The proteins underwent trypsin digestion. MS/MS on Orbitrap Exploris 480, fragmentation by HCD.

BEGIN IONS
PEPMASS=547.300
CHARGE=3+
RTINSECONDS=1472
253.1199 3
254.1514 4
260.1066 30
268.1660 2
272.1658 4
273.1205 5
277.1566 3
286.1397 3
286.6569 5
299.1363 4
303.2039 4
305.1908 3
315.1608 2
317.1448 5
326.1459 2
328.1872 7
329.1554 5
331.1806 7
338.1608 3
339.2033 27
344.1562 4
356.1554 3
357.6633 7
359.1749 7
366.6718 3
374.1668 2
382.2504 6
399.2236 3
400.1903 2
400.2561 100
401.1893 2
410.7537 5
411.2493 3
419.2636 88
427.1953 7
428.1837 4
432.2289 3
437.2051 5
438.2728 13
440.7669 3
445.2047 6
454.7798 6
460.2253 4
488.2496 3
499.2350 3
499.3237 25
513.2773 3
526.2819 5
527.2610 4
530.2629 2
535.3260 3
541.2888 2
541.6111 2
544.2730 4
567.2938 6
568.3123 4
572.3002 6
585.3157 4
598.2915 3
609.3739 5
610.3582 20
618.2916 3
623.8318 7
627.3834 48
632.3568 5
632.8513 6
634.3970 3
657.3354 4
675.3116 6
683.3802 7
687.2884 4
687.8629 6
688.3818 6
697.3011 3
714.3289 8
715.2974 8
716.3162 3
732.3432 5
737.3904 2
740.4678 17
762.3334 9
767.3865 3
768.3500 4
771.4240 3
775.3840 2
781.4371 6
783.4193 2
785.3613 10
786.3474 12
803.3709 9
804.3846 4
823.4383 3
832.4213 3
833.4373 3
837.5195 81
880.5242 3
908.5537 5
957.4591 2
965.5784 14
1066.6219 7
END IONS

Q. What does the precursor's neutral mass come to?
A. By the relation M = (m/z − 1.00728) × 3, M is 1638.878 Da.

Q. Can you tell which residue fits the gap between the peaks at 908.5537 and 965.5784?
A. The gap is 57.0247, which matches glycine (G), residue mass 57.0215.

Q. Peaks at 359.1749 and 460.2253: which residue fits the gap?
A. Measured gap 101.0504 versus residue mass 101.0477: a match to threonine (T).

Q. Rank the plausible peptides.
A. GMAVTNTGAPIQVPVGK
Match confidence: 99%
Next best: none close

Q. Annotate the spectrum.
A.
ion	m/z
y4	400.2561
y8(2+)	419.2636
y8	837.5195
y6	627.3834
b3	260.1066
int PIQ	339.2033
y5	499.3237
y6-NH3	610.3582
y7	740.4678
y10	965.5784
int PIQV	438.2728
b9-NH3	786.3474
b9-H2O	785.3613
b9	803.3709
b8-H2O	714.3289
b4	359.1749
a4	331.1806
y11	1066.6219
b7	675.3116
y9(2+)	454.7798
y13-NH3(2+)	632.8513
y13-H2O(2+)	632.3568
y9	908.5537
int TNT	317.1448
int NTG	273.1205
y8-NH3(2+)	410.7537
int PVG	254.1514
int NTGA	344.1562
int TNT-H2O	299.1363
y3	303.2039
b5	460.2253
a5	432.2289
int PIQVPV	634.3970
int PIQVP	535.3260
y16-NH3(2+)	783.4193
int TNTG	374.1668

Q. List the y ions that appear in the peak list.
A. y3, y4, y5, y6, y7, y8, y9, y10 and y11.